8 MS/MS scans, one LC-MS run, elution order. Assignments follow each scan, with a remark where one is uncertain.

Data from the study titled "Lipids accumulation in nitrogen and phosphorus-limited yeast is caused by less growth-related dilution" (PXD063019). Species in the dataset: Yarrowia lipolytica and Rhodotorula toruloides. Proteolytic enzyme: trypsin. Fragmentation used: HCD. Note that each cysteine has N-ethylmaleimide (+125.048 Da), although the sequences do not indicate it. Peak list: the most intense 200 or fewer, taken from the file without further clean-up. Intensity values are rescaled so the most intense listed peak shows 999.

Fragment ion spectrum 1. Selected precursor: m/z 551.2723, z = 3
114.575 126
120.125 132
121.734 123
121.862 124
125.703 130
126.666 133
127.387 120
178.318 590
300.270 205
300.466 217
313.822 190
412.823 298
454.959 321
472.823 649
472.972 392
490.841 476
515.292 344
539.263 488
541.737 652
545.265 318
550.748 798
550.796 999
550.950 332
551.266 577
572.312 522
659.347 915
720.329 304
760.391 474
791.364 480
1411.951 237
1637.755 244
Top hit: SRGSSSTGATTSGPSVGR - fairly high, 90%
Explained peaks:
ion	m/z
y5	515.292
precursor-18(3+)	545.265
y6	572.312
y7	659.347
b8	720.329
y8	760.391
b9	791.364

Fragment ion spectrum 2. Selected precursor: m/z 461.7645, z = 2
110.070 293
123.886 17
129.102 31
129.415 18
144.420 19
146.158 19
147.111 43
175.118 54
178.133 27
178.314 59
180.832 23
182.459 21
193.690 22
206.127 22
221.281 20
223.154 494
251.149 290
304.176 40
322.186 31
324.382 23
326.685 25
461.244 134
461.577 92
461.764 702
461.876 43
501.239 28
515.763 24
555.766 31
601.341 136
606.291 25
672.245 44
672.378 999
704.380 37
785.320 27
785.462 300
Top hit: HIAGIQQR - medium, 70%
Explained peaks:
ion	m/z
imm H	110.070
y1	175.118
a2	223.154
b2	251.149
b3-18	304.176
b3	322.186
precursor(2+)	461.764
y5	601.341
y6	672.378
y7	785.462

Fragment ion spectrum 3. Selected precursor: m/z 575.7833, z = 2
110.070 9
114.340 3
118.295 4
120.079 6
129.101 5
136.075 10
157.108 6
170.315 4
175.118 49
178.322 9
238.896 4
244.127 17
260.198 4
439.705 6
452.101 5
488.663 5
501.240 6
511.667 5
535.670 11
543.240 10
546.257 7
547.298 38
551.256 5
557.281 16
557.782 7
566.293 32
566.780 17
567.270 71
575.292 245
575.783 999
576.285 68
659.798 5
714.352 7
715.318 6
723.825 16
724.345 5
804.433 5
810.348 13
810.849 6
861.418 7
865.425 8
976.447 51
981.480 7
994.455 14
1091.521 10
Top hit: RESQVNFDR - high, 98%
Explained peaks:
ion	m/z
imm F	120.079
y1-18	157.108
y1	175.118
b4	501.240
y4	551.256
precursor-18(2+)	566.780
precursor-17(2+)	567.270
precursor(2+)	575.783
precursor(2+)+i	576.285
b6	714.352
b7	861.418
b8	976.447
y8	994.455

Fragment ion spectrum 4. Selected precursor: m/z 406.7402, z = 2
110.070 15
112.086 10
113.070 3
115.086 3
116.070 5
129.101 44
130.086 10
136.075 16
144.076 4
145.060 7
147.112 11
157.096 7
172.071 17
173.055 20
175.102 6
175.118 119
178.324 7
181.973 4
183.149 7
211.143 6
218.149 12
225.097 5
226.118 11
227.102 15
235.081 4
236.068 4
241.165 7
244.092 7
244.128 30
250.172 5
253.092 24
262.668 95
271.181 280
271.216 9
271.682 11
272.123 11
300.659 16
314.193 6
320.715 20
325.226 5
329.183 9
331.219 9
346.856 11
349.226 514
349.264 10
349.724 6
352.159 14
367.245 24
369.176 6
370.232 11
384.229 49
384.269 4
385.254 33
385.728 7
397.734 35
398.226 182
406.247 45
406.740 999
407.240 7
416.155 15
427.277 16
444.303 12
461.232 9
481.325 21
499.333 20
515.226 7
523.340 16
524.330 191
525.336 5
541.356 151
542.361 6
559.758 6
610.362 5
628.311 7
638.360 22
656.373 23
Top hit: DGVPLRR - fairly high, 90%
Explained peaks:
ion	m/z
imm R-17	112.086
GV-28 internal	129.101
a2	145.060
GV internal	157.096
b2	173.055
y1	175.118
PL-28 internal	183.149
PL internal	211.143
a3	244.128
y4-17(2+)	262.668
y4(2+)	271.181
y4(2+)+i	271.682
b3	272.123
y2-17	314.193
y5(2+)	320.715
y2	331.219
y6(2+)	349.226
y6(2+)+i	349.724
PLR internal	367.245
b4	369.176
precursor-18(2+)	397.734
precursor-17(2+)	398.226
precursor(2+)	406.740
precursor(2+)+i	407.240
y3-17	427.277
y3	444.303
y4-17	524.330
y4-17+i	525.336
y4	541.356
y4+i	542.361
a6	610.362
b6	638.360

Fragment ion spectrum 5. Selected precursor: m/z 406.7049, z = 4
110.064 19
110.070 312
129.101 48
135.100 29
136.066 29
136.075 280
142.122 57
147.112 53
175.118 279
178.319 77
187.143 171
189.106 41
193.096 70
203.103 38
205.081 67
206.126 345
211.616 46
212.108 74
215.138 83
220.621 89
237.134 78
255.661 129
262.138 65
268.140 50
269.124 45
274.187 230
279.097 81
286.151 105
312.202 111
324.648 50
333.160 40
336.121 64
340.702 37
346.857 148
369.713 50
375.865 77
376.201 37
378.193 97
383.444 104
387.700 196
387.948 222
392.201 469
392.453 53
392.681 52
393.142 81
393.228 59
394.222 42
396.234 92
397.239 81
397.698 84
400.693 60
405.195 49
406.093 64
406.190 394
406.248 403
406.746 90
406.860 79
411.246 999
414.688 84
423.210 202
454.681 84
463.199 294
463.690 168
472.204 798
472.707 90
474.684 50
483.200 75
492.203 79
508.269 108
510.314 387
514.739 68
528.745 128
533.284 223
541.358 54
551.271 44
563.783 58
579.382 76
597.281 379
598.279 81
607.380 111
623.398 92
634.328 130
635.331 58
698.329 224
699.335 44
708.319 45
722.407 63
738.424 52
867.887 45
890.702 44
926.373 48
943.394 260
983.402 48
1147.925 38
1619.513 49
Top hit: unassigned

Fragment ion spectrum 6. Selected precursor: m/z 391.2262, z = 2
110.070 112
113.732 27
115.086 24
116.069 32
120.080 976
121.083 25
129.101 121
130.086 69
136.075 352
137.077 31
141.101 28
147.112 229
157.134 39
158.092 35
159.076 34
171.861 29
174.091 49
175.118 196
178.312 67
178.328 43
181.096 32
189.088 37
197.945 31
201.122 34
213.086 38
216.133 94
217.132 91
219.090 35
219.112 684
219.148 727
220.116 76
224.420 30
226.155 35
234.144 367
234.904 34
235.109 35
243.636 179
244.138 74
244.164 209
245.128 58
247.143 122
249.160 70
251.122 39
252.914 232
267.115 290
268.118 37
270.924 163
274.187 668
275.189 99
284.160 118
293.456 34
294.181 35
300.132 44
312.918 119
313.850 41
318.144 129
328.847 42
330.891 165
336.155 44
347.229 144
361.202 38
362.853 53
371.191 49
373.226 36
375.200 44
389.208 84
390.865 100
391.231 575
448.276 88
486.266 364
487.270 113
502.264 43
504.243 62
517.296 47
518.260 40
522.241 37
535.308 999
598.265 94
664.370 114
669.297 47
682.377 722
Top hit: VFSTLSK - high, 98%
Explained peaks:
ion	m/z
imm F	120.080
imm F+i	121.083
y1-18	129.101
y1-17	130.086
y1	147.112
ST internal	189.088
LS internal	201.122
y2-18	216.133
a2	219.148
y2	234.144
FS internal	235.109
b2	247.143
FST-18 internal	318.144
FST internal	336.155
y3	347.229
y4	448.276
y5-18	517.296
y5	535.308
y6-18	664.370
y6	682.377

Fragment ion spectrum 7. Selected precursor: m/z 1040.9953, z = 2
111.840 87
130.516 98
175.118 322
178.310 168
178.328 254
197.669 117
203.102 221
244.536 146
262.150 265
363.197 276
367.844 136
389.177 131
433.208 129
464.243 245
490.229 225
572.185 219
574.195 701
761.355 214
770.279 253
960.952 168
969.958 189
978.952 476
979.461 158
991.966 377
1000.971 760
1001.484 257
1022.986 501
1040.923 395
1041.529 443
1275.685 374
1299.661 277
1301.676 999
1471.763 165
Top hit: not identified

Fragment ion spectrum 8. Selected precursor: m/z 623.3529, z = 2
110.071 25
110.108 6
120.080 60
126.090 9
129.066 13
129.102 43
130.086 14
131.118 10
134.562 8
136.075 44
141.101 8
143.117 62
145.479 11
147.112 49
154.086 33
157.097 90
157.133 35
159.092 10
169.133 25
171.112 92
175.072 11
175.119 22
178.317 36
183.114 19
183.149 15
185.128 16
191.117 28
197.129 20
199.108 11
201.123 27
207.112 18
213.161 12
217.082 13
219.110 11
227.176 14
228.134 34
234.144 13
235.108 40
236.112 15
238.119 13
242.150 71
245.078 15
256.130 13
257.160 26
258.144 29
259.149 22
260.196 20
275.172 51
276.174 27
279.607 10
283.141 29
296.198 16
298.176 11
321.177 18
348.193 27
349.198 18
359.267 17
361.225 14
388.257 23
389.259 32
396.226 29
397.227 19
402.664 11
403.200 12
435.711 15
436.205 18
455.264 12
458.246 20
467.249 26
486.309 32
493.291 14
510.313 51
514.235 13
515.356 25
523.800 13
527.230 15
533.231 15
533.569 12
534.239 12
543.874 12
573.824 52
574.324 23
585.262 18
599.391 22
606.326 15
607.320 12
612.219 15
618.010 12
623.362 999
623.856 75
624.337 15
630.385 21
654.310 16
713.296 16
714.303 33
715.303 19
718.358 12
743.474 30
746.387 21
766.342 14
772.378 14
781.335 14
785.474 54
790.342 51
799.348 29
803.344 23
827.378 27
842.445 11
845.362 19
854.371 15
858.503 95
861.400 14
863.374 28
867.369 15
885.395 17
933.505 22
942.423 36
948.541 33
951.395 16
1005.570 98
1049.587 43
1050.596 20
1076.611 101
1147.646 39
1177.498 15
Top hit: VPTYWLPTIR - fairly high, 90%
Explained peaks:
ion	m/z
imm Y	136.075
imm W	159.092
a2	169.133
y1	175.119
b2	197.129
b3	298.176
y3	389.259
y4	486.309
y9(2+)	573.824
y9(2+)+i	574.324
y5	599.391
precursor(2+)	623.362
y6	785.474
y7	948.541
y8	1049.587
y8+i	1050.596